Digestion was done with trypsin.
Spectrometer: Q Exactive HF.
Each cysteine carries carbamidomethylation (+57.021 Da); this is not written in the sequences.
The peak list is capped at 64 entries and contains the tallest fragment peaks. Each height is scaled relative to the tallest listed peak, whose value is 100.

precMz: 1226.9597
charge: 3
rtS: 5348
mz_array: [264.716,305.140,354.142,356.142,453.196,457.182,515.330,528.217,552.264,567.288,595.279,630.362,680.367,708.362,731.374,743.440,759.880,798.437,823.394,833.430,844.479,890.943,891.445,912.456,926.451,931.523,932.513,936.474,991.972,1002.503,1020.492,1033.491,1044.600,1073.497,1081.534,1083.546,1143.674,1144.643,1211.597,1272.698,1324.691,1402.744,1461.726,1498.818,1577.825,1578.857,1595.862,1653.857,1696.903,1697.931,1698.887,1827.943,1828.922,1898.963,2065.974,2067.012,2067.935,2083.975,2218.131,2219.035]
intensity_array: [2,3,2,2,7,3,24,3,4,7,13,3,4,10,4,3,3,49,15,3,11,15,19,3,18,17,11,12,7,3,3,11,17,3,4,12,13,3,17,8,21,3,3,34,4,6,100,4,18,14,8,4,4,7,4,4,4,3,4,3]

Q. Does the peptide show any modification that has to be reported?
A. None.

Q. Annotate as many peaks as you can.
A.
mz,ion
515.330,y4
630.362,y5
743.440,y6
844.479,y7
931.523,y8
1044.600,y9
1143.674,y10
1272.698,y11
1498.818,y13
1595.862,y14
798.437,y14 2+
1696.903,y15
1827.943,y16
1898.963,y17
2218.131,y20
595.279,b5
708.362,b6
823.394,b7
936.474,b8
1083.546,b9
1211.597,b10
1324.691,b11
1461.726,b12
731.374,b12 2+
759.880,b13 2+
833.430,b14 2+
890.943,b15 2+
926.451,b16 2+
991.972,b17 2+
2083.975,b18
1577.825,y14-H2O
1578.857,y14-NH3
2065.974,b18-H2O
1033.491,b18-H2O 2+
567.288,a5
680.367,a6
354.142,TDH internal
356.142,PEE internal
453.196,PPEE internal
457.182,HGFD internal
552.264,PPEEV internal
891.445,b15 2+ isotope

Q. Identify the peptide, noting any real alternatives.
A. LQTDHIDIFQLHGFDAMTPPEEVLSTLDQLVR (very strong, 99%)

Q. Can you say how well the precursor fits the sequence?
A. The mass error is +4.7 ppm, as the calculated m/z is 1226.9539.